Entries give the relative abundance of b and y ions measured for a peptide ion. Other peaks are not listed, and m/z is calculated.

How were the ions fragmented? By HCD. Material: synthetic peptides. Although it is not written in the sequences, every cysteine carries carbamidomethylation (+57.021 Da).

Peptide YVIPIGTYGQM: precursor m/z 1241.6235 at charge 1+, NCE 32
866.4077 : 999 [y8],
263.1390 : 504 [b2],
498.2017 : 188 [y4],
656.2708 : 140 [y6],
335.1384 : 136 [y3],
473.2758 : 133 [b4],
278.1169 : 123 [y2],
376.2231 : 113 [b3],
979.4918 : 108 [y9],
769.3549 : 82 [y7],
744.4291 : 46 [b7]

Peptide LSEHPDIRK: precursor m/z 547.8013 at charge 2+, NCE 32
628.3777 : 999 [y5],
416.2980 : 631 [y3],
383.2219 : 406 [y6^2],
491.2592 : 327 [y8^2],
467.2249 : 276 [b4],
679.3046 : 263 [b6],
765.4366 : 132 [y6],
447.7432 : 108 [y7^2],
474.7485 : 86 [b8^2],
894.4792 : 72 [y7],
531.3250 : 47 [y4],
201.1234 : 44 [b2],
981.5112 : 36 [y8],
147.1128 : 26 [y1],
314.6925 : 23 [y5^2],
303.2139 : 22 [y2],
792.3887 : 20 [b7],
948.4897 : 6 [b8],
330.1660 : 6 [b3]

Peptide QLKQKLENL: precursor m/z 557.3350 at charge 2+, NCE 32
872.5200 : 999 [y7],
491.7876 : 564 [b8^2],
246.1448 : 559 [y2],
744.4250 : 350 [y6],
132.1019 : 334 [y1],
370.2449 : 208 [b3],
868.5251 : 195 [b7],
242.1499 : 189 [b2]

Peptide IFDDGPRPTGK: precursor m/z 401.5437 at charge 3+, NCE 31
545.2698 : 999 [y10^2],
356.7086 : 760 [y7^2],
471.7356 : 641 [y9^2],
414.2221 : 363 [y8^2],
147.1128 : 344 [y1],
712.4100 : 326 [y7],
402.2347 : 299 [y4],
827.4370 : 246 [y8],
942.4639 : 175 [y9],
655.3886 : 119 [y6],
204.1343 : 118 [y2],
558.3358 : 38 [y5],
261.1598 : 37 [b2],
328.1979 : 31 [y6^2]